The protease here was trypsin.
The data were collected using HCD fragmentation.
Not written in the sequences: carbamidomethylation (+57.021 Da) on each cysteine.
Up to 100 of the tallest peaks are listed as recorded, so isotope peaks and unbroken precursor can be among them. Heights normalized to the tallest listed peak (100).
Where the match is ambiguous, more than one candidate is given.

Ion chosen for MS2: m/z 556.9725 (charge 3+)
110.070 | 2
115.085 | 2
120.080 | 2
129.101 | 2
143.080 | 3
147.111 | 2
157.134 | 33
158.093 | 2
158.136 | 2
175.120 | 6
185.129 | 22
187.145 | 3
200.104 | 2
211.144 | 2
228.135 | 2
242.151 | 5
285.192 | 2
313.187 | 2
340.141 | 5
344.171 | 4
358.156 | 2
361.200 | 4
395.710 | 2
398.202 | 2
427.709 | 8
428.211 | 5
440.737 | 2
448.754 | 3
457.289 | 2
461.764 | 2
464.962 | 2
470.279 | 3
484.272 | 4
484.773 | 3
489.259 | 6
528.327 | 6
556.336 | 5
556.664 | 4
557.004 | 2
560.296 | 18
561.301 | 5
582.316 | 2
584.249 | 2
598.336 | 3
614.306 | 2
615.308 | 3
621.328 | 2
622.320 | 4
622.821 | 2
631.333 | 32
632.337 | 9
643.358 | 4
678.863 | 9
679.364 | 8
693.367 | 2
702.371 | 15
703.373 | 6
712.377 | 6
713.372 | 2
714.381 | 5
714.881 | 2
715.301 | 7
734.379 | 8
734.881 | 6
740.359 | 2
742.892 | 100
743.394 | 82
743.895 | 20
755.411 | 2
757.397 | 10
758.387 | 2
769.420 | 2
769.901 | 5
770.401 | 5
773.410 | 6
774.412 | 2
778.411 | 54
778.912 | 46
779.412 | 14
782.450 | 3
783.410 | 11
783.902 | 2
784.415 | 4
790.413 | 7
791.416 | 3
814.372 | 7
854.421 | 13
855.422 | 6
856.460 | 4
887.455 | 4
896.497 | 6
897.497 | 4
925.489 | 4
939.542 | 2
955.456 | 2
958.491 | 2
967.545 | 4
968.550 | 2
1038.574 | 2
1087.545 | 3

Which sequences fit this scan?
LAGALREANAAAAQWR 0.99

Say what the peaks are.
175.120 y1, 361.200 y2, 489.259 y3, 560.296 y4, 631.333 y5, 702.371 y6, 773.410 y7, 887.455 y8, 958.491 y9, 622.320 y11(2+), 678.863 y12(2+), 714.381 y13(2+), 742.892 y14(2+), 778.411 y15(2+), 185.129 b2, 242.151 b3, 313.187 b4, 782.450 b8, 896.497 b9, 448.754 b9(2+), 484.272 b10(2+), 1038.574 b11, 158.093 y1-NH3, 344.171 y2-NH3, 614.306 y5-NH3, 734.379 y14-NH3(2+), 769.901 y15-NH3(2+), 582.316 b13-NH3(2+), 157.134 a2, 285.192 a4, 115.085 int. AA-CO, 143.080 int. AA, 200.104 int. AQ, 158.136 a2+i, 484.773 b10(2+)+i, 561.301 y4+i, 622.821 y11(2+)+i, 632.337 y5+i, 679.364 y12(2+)+i, 703.373 y6+i, 714.881 y13(2+)+i, 734.881 y14-NH3(2+)+i, 743.394 y14(2+)+i, 743.895 y14(2+)+2i, 770.401 y15-NH3(2+)+i, 774.412 y7+i, 778.912 y15(2+)+i, 779.412 y15(2+)+2i, 897.497 b9+i

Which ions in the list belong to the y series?
y1, y2, y3, y4, y5, y6, y7, y8, y9, y11, y12, y13, y14 and y15.

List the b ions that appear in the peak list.
b2, b3, b4, b8, b9, b10 and b11.

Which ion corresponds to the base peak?
The annotation at m/z 742.892 is y14(2+), which stands for the last 14 residues (GALREANAAAAQWR), charge 2+.